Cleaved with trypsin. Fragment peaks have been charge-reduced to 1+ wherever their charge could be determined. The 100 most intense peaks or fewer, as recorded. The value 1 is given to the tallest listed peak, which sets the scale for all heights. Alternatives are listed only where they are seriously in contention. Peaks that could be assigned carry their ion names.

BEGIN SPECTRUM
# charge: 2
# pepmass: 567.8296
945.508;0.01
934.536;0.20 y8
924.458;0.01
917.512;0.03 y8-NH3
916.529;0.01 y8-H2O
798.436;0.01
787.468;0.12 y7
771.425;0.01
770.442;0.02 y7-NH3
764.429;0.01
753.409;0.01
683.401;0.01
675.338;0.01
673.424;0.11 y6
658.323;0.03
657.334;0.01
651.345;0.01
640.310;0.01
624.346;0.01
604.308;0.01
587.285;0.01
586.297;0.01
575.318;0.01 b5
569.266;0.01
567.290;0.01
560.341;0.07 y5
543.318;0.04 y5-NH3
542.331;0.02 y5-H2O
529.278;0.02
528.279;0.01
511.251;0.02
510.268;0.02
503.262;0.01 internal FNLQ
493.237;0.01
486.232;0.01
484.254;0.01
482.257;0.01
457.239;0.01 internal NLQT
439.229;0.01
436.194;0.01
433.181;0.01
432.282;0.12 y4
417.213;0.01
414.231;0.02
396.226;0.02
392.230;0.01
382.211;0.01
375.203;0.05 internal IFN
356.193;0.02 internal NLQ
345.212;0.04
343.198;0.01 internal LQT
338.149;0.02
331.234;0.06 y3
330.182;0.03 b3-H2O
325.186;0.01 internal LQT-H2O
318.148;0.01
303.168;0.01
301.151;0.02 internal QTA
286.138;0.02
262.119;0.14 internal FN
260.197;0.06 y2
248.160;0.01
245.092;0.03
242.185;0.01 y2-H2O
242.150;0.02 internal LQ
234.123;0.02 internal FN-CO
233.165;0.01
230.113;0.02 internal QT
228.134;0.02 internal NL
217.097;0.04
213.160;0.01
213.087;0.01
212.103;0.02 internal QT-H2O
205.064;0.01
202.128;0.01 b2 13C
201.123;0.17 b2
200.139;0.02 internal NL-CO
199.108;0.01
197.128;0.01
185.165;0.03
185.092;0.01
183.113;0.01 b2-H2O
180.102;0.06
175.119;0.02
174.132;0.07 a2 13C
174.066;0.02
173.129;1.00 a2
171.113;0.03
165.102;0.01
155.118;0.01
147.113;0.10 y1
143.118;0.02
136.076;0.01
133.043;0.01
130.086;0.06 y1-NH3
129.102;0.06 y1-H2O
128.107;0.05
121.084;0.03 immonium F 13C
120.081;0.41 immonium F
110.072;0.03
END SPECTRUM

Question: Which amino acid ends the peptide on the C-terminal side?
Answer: That is lysine (K).

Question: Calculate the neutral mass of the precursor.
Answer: 1133.645 Da, i.e. (m/z − 1.00728) × 2.

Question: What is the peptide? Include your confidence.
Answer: SIFNLQTALK
Certainty: near certain, 99%
Competing matches: none close

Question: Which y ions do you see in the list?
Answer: y1, y2, y3, y4, y5, y6, y7 and y8.

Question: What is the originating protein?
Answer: NFX1-type zinc finger-containing protein 1 isoform X1 (LOC118268862, A0A9R0EJV6, Spodoptera frugiperda), residues 696 to 705 (not unique: other genes encoding it, 1).

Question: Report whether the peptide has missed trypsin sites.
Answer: Zero.